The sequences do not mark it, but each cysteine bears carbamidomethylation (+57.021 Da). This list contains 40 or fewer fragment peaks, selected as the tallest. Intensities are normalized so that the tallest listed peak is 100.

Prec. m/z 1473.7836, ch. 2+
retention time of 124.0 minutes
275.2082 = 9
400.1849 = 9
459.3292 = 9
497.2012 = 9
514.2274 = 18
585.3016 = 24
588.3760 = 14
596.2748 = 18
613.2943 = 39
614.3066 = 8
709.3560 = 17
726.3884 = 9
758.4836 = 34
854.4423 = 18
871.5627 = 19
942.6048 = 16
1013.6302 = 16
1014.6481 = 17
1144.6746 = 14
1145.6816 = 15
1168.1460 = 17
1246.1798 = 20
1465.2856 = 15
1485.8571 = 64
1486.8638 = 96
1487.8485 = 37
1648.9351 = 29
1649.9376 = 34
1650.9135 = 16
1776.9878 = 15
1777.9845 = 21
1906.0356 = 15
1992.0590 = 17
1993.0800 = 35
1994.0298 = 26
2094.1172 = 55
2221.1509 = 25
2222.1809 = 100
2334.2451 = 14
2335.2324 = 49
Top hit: NVQDGVIGATSQQYPLMMAALGIEAIKK
Match probability: 0.90
Formula: C129H216N34O40S2 | Theoretical neutral mass: 2945.5354 Da | Precursor error: +5.8 ppm | Matched intensity: 62% | Backbone bonds with an ion: 16 of 27 | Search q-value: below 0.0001 | Precursor neutral mass: 2945.553 Da
Assigned peaks:
275.21  y2+
400.18  internal VQDG
459.33  y4+
497.20  b5-NH3+
514.23  b5+
585.30  a6+
588.38  y5+
596.27  b6-NH3+
613.29  b6+
709.36  b7-NH3+
726.39  b7+
758.48  y7+
854.44  b9+
871.56  y8+
942.60  y9+
1013.63  y10+
1144.67  y11+
1145.68  y11+ iso1
1465.29  prec-NH3++
1485.86  y14+
1486.86  y14+ iso1
1648.94  y15+
1649.94  y15+ iso1
1776.99  y16+
1777.98  y16+ iso1
1992.06  y18+
2221.15  y21+
2334.25  y22+

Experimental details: The proteins were cleaved with trypsin. MS instrument: Q Exactive.